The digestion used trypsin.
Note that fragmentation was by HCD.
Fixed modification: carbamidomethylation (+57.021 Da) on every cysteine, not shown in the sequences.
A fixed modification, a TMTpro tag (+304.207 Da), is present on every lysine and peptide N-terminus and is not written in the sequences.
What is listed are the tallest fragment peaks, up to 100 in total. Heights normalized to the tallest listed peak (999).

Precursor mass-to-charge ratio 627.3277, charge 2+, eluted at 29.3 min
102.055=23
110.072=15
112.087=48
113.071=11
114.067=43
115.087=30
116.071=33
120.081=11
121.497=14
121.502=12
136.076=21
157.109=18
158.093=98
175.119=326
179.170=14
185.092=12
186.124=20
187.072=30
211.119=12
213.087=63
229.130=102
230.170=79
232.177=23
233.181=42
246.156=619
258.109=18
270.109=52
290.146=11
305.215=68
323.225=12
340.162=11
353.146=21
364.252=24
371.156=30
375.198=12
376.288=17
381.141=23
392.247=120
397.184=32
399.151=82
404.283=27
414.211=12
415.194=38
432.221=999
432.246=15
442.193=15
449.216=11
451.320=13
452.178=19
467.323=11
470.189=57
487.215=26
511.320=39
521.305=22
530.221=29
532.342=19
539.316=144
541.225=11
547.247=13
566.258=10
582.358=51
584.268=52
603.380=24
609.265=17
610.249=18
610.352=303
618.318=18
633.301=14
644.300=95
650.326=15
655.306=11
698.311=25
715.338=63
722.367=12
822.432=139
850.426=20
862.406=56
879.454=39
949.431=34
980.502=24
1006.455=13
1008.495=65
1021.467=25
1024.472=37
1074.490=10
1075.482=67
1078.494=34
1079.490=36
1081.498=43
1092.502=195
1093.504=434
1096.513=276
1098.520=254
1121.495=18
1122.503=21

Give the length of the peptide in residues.
Length: 9 residues.

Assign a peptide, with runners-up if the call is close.
SFAPDGEAR
Confidence: confident
Other candidates: nothing close

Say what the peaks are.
[(432.221, "y4"), (246.156, "y2"), (175.119, "y1"), (610.352, "b3"), (539.316, "b2"), (822.432, "b5"), (392.247, "b1"), (229.130, "y2-17"), (158.093, "y1-17"), (644.300, "y6"), (399.151, "PDGE internal"), (305.215, "whole tag"), (1008.495, "b7"), (715.338, "y7"), (213.087, "PD internal"), (470.189, "PDGEA internal"), (862.406, "y8"), (270.109, "PDG internal"), (582.358, "a3"), (112.087, "R-17 immonium"), (879.454, "b6"), (511.320, "a2"), (415.194, "y4-17"), (187.072, "GE internal"), (530.221, "y5-17"), (698.311, "y7-17"), (980.502, "a7"), (364.252, "a1"), (102.055, "E immonium"), (521.305, "b2-18"), (258.109, "GEA internal"), (618.318, "precursor-18^2"), (157.109, "y1-18"), (547.247, "y5"), (185.092, "PD-28 internal"), (414.211, "y4-18"), (375.198, "y3"), (120.081, "F immonium")]